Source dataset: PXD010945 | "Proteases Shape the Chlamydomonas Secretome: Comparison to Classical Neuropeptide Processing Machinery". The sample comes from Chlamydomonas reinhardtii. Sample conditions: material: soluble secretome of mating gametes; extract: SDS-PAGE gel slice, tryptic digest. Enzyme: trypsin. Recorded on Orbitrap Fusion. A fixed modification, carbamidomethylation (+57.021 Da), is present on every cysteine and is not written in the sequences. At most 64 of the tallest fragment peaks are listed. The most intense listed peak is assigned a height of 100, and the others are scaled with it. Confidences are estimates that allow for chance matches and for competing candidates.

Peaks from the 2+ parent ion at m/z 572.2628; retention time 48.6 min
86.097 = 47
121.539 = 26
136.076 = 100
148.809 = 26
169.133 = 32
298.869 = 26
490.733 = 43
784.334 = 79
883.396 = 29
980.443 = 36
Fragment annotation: y6 at 784.334 | y7 at 883.396 | y8 at 980.443 | y8^2 at 490.733 | immonium Y at 136.076
Assignment: YPVEDEYTK
P(correct): 90%
Close rivals: nothing close
PTMs: none | Error: -1.9 ppm | Bond coverage: 3 of 8 | Source protein: Insulin-degrading enzyme (CHLRE_09g386113v5, A0A2K3DCD4) | Taxon: Chlamydomonas reinhardtii | Measured neutral mass: 1142.511 Da